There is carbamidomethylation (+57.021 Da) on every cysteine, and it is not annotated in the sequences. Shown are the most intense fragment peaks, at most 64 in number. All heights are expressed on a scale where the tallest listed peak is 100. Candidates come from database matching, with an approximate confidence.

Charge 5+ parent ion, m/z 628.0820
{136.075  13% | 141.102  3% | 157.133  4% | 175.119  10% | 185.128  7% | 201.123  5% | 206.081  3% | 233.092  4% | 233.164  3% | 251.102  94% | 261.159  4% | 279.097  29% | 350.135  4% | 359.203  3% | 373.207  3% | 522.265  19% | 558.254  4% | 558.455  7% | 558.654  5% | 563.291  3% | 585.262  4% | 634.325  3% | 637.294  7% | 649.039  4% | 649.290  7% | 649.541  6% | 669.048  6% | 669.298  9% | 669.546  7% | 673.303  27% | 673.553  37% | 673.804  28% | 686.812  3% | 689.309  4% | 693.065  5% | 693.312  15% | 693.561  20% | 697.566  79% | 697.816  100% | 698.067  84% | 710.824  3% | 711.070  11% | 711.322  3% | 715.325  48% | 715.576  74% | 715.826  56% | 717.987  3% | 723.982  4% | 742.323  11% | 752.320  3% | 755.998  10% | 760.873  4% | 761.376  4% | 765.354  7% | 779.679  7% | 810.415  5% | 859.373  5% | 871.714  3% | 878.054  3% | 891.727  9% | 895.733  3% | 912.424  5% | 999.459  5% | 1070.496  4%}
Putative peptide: DYAPPPRDYTYRDYGHSSSRDDYPSR (strong, 90%)
Chemical formula: C136H190N40O47
Theoretical neutral mass: 3135.3707 Da
Bonds covered: 9 of 25
Peak identities: 175.12 y1, 359.20 y3, 522.27 y4, 637.29 y5, 752.32 y6, 585.26 y10++, 742.32 y18+++, 558.25 y23^5, 279.10 b2, 350.14 b3, 912.42 b8, 673.30 y12-H2O++, 251.10 a2, 563.29 internal PPPRD, 136.08 immonium Y, 558.46 y23^5 iso1, 558.65 y23^5 iso2, 673.80 y12-H2O++ iso1

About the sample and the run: The sample under study is from Homo sapiens. Recorded for this sample: clinical group: histologically normal; time: fetal; material: heart; extract: basic reversed-phase peptide fractionation; method: basic reversed-phase fractionation, LTQ Orbitrap Elite; fraction: 07. Proteins were digested with trypsin. Fragmented by HCD.